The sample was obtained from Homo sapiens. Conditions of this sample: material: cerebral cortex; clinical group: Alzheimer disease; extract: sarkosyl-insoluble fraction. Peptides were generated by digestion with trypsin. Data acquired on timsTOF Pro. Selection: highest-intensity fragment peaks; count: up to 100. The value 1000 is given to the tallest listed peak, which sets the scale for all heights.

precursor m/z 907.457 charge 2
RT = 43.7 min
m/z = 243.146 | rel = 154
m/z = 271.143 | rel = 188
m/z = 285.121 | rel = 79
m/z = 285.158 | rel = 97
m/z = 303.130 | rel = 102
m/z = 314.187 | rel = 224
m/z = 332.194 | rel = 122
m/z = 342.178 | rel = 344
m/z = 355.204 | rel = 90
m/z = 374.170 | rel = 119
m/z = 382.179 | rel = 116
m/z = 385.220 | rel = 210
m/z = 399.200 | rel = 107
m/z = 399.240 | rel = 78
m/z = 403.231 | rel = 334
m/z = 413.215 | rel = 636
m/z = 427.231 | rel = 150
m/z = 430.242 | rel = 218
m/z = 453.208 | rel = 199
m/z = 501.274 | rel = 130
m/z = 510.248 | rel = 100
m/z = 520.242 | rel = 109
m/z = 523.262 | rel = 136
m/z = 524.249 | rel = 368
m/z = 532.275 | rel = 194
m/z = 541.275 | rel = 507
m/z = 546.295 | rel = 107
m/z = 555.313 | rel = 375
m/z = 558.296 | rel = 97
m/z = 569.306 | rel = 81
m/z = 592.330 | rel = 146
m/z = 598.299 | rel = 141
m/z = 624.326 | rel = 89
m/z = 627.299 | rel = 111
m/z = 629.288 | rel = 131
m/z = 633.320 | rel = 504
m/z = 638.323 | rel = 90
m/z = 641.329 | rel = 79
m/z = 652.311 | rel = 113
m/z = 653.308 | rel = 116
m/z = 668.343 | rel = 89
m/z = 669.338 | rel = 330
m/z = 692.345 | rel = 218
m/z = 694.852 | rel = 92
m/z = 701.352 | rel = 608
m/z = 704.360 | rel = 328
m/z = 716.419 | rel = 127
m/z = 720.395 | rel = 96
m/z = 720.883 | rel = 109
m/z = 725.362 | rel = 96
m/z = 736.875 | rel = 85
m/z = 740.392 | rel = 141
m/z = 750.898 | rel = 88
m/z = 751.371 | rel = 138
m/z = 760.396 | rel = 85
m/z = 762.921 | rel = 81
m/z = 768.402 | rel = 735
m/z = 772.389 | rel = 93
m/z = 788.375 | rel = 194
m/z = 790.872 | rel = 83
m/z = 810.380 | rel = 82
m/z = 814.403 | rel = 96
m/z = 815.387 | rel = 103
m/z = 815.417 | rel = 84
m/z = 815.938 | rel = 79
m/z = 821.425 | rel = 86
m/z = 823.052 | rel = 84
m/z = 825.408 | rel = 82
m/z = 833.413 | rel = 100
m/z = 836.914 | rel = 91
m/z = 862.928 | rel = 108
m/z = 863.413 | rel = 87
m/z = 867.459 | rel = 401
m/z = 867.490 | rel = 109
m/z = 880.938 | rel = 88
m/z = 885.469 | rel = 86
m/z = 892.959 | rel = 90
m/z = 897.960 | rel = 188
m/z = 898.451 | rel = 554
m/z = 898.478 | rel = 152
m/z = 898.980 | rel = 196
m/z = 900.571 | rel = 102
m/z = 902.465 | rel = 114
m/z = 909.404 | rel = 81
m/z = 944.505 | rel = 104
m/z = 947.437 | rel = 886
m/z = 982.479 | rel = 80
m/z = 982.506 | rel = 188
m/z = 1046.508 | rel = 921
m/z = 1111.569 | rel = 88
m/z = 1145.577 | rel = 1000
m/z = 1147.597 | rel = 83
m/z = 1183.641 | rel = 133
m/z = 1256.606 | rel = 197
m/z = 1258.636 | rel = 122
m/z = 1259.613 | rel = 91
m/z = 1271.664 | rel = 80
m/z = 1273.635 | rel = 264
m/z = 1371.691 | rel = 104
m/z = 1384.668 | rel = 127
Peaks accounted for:
y11+	1145.577
y10+	1046.508
y9+	947.437
b9+	768.402
b6+	413.215
y13++	701.352
p-H2O++	898.451
b7+	541.275
y6+	633.320
b10+	867.459
b7-NH3+	524.249
b5+	342.178
y4+	403.231
b8+	669.338
y7+	704.360
y12+	1273.635
y13-H2O++	692.345
y4-H2O+	385.220
y12-NH3+	1256.606
y5+	532.275
b4+	271.143
b11+	982.506
a4+	243.146
internal AQQV	427.231
b9-NH3+	751.371
b7-H2O+	523.262
y13-NH3+	1384.668
y3+	332.194
b8-NH3+	652.311
y18-H2O++	862.928
internal AAQQ	399.200
y8-NH3+	815.387
y8-H2O+	814.403
y15++	772.389
y18-NH3++	863.413
y14++	736.875
Top hit: AAGAAAQQVVDQATEAGQK
Confidence in the match: almost certain, 99%
Other possibilities: none close
Modified residues: none
Elemental formula: C74H124N24O29
Calculated monoisotopic mass: 1812.8966 Da
Share of listed intensity explained: 61%
Backbone bonds with an ion: 13 of 18
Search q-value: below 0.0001
Taxon: Homo sapiens
Stretches of unproven order: A1-A4, G17-K19